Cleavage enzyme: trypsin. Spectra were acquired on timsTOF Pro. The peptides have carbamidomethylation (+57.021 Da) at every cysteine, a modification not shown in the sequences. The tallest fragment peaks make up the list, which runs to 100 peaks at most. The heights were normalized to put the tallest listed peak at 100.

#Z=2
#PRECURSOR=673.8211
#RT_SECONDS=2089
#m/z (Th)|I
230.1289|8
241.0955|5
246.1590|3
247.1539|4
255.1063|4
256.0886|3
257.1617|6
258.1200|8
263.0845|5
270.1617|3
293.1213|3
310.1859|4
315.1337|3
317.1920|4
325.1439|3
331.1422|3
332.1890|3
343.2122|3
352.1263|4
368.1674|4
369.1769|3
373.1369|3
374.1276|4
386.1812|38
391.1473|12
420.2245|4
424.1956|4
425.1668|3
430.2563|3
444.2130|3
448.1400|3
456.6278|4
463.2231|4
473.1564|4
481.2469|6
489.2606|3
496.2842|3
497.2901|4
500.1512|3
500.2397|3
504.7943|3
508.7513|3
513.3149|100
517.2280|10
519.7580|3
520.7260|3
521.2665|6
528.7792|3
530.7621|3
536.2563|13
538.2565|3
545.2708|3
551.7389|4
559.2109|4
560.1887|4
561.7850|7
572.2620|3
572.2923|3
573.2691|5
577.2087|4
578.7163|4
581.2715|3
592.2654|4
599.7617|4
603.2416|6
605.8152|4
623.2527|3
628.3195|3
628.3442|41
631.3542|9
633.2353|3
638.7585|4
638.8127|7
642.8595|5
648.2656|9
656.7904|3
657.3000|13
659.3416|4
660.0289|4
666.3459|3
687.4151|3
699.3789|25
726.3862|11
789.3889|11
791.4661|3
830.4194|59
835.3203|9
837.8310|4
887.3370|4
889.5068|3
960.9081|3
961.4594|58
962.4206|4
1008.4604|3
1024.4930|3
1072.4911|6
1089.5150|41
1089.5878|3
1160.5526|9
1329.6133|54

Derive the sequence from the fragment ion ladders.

The precursor, m/z 673.8211 with charge state 2+, has neutral mass 1345.628 Da.

y ladder, read from the C-terminal end, beginning with water plus a proton (19.018):
y2 246.1590: +227.1412 = perhaps A + R, or L/I + N, or Q + V (order unknown)
y3 317.1920: +71.0330 = A
y5 513.3149: +196.1229 = perhaps P + V (order unknown)
y6 628.3442: +115.0293 = D
y7 699.3789: +71.0347 = A
y8 830.4194: +131.0405 = M
y9 961.4594: +131.0400 = M
y10 1089.5150: +128.0556 = Q
y11 1160.5526: +71.0376 = A
Taking the last y ion from MH+ leaves 186.08 = W

b ions read from the N-terminal end; the starting point is a proton (1.007):
b2 258.1200: +257.1127 = perhaps A + W, or E + Q (order unknown)
b3 386.1812: +128.0612 = Q
b4 517.2280: +131.0468 = M
b5 648.2656: +131.0376 = M

Result: WAQMMAD{196.1229}A{227.1412}, incomplete where a mass is shown.

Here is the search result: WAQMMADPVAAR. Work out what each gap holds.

The gap of 196.1229 is PV, calculated 196.121.
The gap of 227.1412 is AR, calculated 227.138.
Whole peptide: calculated 1345.627 Da, measured 1345.628.

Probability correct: 0.99
Fragment ions: 230.13 [a2] | 246.16 [y2] | 258.12 [b2] | 317.19 [y3] | 331.14 [internal-AQM] | 368.17 [b3-H2O] | 386.18 [b3] | 391.15 [internal-QMM] | 496.28 [y5-NH3] | 513.31 [y5] | 517.23 [b4] | 536.26 [y10-H2O²⁺] | 545.27 [y10²⁺] | 572.26 [y11-NH3²⁺] | 628.34 [y6] | 648.27 [b5] | 699.38 [y7] | 830.42 [y8] | 961.46 [y9] | 1072.49 [y10-NH3] | 1089.52 [y10] | 1160.55 [y11]